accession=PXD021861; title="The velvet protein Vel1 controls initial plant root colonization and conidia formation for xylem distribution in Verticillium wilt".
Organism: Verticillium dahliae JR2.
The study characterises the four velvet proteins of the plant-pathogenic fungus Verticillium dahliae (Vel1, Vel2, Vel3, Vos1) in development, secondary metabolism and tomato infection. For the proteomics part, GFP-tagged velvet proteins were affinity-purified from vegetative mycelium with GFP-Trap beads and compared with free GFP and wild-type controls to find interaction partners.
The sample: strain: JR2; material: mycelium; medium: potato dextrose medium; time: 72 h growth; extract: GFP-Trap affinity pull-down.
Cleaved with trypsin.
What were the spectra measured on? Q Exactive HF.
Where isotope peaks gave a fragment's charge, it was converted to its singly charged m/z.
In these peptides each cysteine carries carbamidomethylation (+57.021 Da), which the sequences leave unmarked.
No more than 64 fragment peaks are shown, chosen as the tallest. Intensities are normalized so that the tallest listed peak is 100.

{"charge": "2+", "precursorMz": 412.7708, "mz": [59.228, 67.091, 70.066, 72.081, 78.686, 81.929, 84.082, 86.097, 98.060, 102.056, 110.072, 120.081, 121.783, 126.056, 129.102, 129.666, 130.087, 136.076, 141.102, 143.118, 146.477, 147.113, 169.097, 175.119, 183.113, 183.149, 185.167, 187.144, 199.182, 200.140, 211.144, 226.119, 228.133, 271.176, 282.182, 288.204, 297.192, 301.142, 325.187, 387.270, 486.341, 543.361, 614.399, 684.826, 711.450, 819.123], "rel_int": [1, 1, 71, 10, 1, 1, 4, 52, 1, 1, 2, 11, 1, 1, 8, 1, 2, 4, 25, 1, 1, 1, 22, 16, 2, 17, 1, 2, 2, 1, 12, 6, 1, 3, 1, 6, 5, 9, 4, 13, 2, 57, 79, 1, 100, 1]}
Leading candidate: LPAGVVLR [99%]
Mods: none | Molecular formula: C38H69N11O9 | Monoisotopic mass: 823.5280 Da | Precursor error: -1.1 ppm | Share of listed intensity explained: 87% | Bond coverage: 7 of 7 | Order taken from the database: none
Identified fragments:
imm(P): 70.066
imm(V): 72.081
imm(L/I): 86.097
int PA-CO: 141.102
int PA: 169.097
y1: 175.119
a2: 183.149
b2: 211.144
int PAG: 226.119
int AGV: 228.133
y2-NH3: 271.176
b3: 282.182
y2: 288.204
int PAGV: 325.187
y3: 387.270
y4: 486.341
y5: 543.361
y6: 614.399
y7: 711.450